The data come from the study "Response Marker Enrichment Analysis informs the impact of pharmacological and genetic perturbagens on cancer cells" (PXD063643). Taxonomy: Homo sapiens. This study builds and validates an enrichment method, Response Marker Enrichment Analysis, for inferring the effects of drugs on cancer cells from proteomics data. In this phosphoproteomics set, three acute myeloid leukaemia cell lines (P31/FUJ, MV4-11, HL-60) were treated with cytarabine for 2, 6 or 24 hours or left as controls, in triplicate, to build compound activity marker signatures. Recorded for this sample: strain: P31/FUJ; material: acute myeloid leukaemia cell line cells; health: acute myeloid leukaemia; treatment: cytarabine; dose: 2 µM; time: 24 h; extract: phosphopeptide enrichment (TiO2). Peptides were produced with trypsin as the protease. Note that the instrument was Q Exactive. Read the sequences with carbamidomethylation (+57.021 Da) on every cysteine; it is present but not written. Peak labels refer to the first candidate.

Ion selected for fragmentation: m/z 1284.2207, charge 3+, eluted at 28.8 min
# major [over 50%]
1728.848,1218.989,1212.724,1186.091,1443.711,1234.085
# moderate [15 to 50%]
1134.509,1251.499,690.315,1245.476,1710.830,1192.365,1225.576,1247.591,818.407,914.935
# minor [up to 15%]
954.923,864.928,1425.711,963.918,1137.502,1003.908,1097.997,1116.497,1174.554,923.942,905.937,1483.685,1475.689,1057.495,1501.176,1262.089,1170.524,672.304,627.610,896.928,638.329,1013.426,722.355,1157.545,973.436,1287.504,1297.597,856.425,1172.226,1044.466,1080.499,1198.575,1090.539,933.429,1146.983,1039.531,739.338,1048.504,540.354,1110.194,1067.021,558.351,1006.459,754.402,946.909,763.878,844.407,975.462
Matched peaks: 690.315 -> y6; 818.407 -> y7; 933.429 -> y8; 1134.509 -> y11; 1247.591 -> y12; 1443.711 -> y14; 722.355 -> y14++; 1728.848 -> y17; 864.928 -> y17++; 1234.085 -> y26++; 638.329 -> b5; 672.304 -> y6-H2O; 1116.497 -> y11-H2O; 1425.711 -> y14-H2O; 763.878 -> y15-H2O++; 1710.830 -> y17-H2O; 1225.576 -> y26-NH3++; 540.354 -> b5-H3PO4; 844.407 -> b7-H3PO4
Call: KTS(ph)IKS(ph)HMSGS(ph)PGPGGSNTAPSTPVIGGSDKPGMEEK, probability 20%; else KT(ph)SIKS(ph)HMSGS(ph)PGPGGSNTAPSTPVIGGSDKPGMEEK, probability 10%; else KTS(ph)IKSHMS(ph)GS(ph)PGPGGSNTAPSTPVIGGSDKPGMEEK, probability 10%; else KT(ph)SIKSHMS(ph)GS(ph)PGPGGSNTAPSTPVIGGSDKPGMEEK, probability 5%